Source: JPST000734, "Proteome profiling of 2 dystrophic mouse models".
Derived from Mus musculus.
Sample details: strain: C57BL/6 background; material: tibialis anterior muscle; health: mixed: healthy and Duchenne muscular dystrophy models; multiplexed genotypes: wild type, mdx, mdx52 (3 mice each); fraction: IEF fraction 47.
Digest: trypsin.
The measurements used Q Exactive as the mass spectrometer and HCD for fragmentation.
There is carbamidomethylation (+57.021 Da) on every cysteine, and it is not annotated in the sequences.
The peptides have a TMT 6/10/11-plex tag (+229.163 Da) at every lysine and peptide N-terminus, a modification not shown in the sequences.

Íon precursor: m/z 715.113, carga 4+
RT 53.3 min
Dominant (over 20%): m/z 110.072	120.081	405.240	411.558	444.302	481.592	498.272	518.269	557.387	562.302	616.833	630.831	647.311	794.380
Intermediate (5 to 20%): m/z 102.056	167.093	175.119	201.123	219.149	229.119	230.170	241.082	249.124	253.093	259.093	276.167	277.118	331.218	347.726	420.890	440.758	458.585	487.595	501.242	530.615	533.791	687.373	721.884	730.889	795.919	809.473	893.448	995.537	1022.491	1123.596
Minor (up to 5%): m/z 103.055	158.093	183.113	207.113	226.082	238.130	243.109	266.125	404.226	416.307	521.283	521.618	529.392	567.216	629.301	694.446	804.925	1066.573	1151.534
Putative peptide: TLLHDADAGHLSFVEEVFENQTR [99%]
Calculated mass: 2856.4245 Da | Cleavages seen: 21 of 22 | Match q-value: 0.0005 | Source protein: Dysferlin (Dysf, Q9ESD7) | Residues: 947-969 | Species: Mus musculus | Observed mass: 2856.423 Da
Peaks accounted for: 175.119 = y1; 276.167 = y2; 404.226 = y3; 518.269 = y4; 647.311 = y5; 794.380 = y6; 893.448 = y7; 1022.491 = y8; 1151.534 = y9; 331.218 = b1; 444.302 = b2; 557.387 = b3; 694.446 = b4; 347.726 = b4++; 809.473 = b5; 405.240 = b5++; 440.758 = b6++; 995.537 = b7; 498.272 = b7++; 1066.573 = b8; 533.791 = b8++; 1123.596 = b9; 562.302 = b9++; 630.831 = b10++; 420.890 = b10+++; 687.373 = b11++; 458.585 = b11+++; 730.889 = b12++; 487.595 = b12+++; 158.093 = y1-NH3; 501.242 = y4-NH3; 629.301 = y5-H2O; 721.884 = b12-H2O++; 416.307 = a2; 529.392 = a3; 183.113 = internal LS-H2O; 201.123 = internal LS; 229.119 = internal VE; 241.082 = internal EE-H2O; 243.109 = internal NQ; 249.124 = internal FE-CO; 253.093 = internal HD; 259.093 = internal EE; 266.125 = internal AGH; 277.118 = internal FE; 102.056 = E immonium; 110.072 = H immonium; 120.081 = F immonium; 230.170 = cleaved tag